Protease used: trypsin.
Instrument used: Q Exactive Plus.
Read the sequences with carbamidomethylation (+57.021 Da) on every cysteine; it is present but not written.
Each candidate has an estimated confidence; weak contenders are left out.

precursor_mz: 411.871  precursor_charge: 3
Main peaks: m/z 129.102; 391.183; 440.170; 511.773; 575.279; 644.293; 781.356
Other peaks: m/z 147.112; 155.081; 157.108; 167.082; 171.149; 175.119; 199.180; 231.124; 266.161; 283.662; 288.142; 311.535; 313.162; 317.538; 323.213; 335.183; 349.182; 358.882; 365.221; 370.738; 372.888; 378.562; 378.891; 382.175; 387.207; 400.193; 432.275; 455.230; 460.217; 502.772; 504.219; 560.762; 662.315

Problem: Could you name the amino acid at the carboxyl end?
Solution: Residue: arginine (R).

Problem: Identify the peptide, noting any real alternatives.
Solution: ILKHS(ph)PESSR, probability 99%

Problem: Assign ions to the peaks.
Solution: y1 175.12, y3 349.18, y5 575.28, y5++ 288.14, y7++ 440.17, y8++ 504.22, y9++ 560.76, y1-H2O 157.11, y4-H2O 460.22, y6-H3PO4 644.29, y7-H3PO4 781.36, y7-H3PO4++ 391.18, y8-H3PO4++ 455.23, y9-H3PO4++ 511.77, a2 199.18, internal KH 266.16

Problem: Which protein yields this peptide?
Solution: Golgi-associated plant pathogenesis-related protein 1 (GLIPR2, Q9H4G4), residues 51 to 60.

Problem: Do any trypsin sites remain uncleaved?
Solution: 1; cleavage was missed after K3.

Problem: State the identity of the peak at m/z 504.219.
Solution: m/z 504.219 is due to y8++, that is, the last 8 residues (KHSPESSR), charge 2+.